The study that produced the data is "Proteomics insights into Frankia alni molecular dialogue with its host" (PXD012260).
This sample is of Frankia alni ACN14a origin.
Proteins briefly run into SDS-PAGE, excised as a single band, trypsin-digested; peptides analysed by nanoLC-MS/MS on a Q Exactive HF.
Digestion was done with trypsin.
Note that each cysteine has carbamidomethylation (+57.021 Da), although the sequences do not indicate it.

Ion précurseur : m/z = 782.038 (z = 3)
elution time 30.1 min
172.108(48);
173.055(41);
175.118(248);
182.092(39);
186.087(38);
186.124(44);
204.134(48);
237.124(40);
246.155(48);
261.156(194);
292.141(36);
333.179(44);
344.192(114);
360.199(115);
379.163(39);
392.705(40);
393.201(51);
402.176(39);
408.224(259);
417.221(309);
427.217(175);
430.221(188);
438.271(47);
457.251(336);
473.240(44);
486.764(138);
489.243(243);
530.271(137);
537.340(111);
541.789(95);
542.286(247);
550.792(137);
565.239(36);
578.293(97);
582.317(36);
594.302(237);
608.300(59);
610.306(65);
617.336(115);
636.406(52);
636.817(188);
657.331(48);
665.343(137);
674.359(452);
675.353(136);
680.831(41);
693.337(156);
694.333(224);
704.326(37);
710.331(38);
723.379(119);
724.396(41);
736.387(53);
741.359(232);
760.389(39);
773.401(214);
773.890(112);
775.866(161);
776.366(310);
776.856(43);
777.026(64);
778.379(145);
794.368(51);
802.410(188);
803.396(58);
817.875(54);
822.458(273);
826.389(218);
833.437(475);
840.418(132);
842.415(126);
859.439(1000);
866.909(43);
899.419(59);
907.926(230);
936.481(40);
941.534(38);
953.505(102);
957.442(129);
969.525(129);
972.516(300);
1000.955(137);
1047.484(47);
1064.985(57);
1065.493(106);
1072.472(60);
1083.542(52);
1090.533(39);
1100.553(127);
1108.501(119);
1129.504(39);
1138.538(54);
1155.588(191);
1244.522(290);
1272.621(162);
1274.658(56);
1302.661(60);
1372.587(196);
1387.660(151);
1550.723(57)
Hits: {"KSGAWYTYDGDQLGQGKENAR": "confident"}
Calculated monoisotopic mass: 2343.0880 Da
Share of listed intensity explained: 58%
Backbone bonds with an ion: 19 of 20
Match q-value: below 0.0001
Protein match: Protein RecA (recA, Q0RDW5)
Location: 287-307
Organism: Frankia alni
Measured neutral mass: 2343.092 Da
Order not fixed by the main ion series: G3-A4
Identified fragments:
- 859.439: y8
- 674.359: y6
- 776.366: p-NH3 3+
- 972.516: y9
- 1244.522: b11
- 175.118: y1
- 542.286: y10-NH3 2+
- 489.243: y4
- 907.926: y16 2+
- 694.333: y13 2+
- 826.389: y15 2+
- 1372.587: b12
- 802.410: y7
- 430.221: y8 2+
- 636.817: y12 2+
- 1272.621: y12
- 775.866: y14 2+
- 693.337: b6
- 1387.660: y13
- 486.764: y9 2+
- 1000.955: y17 2+
- 665.343: a6
- 530.271: b5
- 550.792: y10 2+
- 957.442: b8
- 842.415: y8-NH3
- 1108.501: y20 2+
- 617.336: y5
- 360.199: y3
- 344.192: b4
- 1065.493: y19 2+ isotope
- 541.789: y10-H2O 2+
- 1072.472: b9
- 608.300: y11 2+
- 899.419: y16-NH3 2+
- 1550.723: y14
- 1064.985: y19 2+
- 817.875: y15-NH3 2+
- 1083.542: y10-NH3
- 393.201: y7-NH3 2+
- 794.368: b7
- 657.331: y6-NH3
- 246.155: y2
- 186.124: internal-GK
- 173.055: internal-DG
- 392.705: y7-H2O 2+
- 1129.504: b10
- 402.176: internal-SGAW
- 186.087: internal-GQ
- 710.331: y19 3+